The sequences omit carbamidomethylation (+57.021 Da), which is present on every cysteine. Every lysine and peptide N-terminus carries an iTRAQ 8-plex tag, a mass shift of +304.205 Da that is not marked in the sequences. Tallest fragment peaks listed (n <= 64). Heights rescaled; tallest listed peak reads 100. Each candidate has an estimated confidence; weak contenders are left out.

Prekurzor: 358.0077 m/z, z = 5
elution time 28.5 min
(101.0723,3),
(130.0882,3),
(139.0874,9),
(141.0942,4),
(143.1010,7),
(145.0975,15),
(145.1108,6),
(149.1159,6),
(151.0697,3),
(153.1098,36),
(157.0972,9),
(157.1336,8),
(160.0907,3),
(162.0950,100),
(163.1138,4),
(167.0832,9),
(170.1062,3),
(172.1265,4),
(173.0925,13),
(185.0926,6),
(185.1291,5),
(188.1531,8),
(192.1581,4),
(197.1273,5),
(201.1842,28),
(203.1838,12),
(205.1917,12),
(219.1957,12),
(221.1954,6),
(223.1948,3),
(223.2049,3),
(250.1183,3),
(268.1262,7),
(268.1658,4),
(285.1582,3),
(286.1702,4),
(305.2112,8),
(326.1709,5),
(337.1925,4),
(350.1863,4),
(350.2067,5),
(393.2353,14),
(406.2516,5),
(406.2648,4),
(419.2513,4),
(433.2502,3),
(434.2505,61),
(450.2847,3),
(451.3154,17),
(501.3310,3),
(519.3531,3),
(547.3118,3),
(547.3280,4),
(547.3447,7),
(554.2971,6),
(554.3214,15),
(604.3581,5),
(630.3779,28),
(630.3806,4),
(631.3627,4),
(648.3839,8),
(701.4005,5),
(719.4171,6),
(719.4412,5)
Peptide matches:
1) EITALAPSTM[+15.9949]K (0.99)
Modified residues: oxidation on M10
Molecular formula: C64[13C]14H136N18[15N]2O24S
Calculated monoisotopic mass: 1785.0167 Da
Error: -8.2 ppm
Intensity explained: 25%
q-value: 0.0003
Precursor neutral mass: 1785.002 Da
Fragment ions:
intact tag 305.2112
y3++ 350.2067
a1 406.2648
b1 434.2505
y1 451.3154
a2 519.3531
b2 547.3447
b3-H2O 630.3779
b3 648.3839
b4-H2O 701.4005
b4 719.4171

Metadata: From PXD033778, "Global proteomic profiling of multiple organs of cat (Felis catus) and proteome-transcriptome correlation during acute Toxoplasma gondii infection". Species: Felis catus. Recorded for this sample: time: 7 days post-infection. Proteins were digested with trypsin. Instrument of acquisition: TripleTOF 5600.